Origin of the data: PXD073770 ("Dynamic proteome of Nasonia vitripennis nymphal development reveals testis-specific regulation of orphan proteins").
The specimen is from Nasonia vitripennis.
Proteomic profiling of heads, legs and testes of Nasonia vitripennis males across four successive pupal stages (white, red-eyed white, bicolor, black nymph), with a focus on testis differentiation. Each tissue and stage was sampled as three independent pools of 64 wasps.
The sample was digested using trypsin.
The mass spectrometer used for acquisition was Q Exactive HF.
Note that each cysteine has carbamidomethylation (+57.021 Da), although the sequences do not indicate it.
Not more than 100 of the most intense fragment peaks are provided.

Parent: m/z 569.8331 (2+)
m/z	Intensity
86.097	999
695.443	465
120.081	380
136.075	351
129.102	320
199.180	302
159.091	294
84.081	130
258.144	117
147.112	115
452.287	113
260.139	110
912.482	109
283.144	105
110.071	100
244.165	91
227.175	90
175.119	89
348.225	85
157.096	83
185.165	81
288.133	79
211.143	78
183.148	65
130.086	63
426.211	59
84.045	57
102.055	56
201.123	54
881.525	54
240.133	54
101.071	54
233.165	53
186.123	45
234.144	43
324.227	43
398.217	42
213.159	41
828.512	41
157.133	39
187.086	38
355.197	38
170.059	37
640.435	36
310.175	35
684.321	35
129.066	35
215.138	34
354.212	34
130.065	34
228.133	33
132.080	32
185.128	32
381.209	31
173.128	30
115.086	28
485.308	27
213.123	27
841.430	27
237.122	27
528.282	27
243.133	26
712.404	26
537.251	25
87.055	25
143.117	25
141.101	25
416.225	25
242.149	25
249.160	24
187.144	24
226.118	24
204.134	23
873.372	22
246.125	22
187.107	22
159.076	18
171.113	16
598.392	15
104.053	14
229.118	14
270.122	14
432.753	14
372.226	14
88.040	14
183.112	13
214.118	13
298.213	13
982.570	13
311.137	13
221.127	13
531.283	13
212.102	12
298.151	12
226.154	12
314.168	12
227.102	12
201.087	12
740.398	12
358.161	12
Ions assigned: {"imm. Q-NH3": 84.045, "imm. K-NH3": 84.081, "imm. L/I": 86.097, "imm. Q": 101.071, "a2+": 129.102, "y1-NH3+": 130.086, "y1+": 147.112, "b2+": 157.096, "imm. W": 159.091, "int VT-CO": 173.128, "int VT-H2O": 183.112, "int PL-CO": 183.148, "int VT": 201.123, "int PL": 211.143, "int QP": 226.118, "y2-H2O+": 226.154, "b3-H2O+": 240.133, "int LQ": 242.149, "y2+": 244.165, "b3+": 258.144, "int TW-CO": 260.139, "int TW-H2O": 270.122, "int TW": 288.133, "int PLL": 324.227, "y6++": 348.225, "y3-H2O+": 354.212, "y3-NH3+": 355.197, "y3+": 372.226, "b4-H2O+": 426.211, "y7-NH3++": 432.753, "int PLLQ": 452.287, "y4+": 485.308, "y5+": 598.392, "y6+": 695.443, "y7+": 881.525, "y8+": 982.570}
Top hit: GVTWPLLQPK (firm)
Formula: C55H87N13O13 | Monoisotopic mass: 1137.6546 Da | Mass error: -2.6 ppm | Protein match: Carboxylic ester hydrolase (A0A7M7Q8N1) | Species: Nasonia vitripennis | Neutral mass: 1137.652 Da
Another precursor seems to contribute: LIAEIAFAYK [z=2] - b2+ 227.175, b3+ 298.213, y2+ 310.175, y4+ 528.282, y6+ 712.404, y8+ 912.482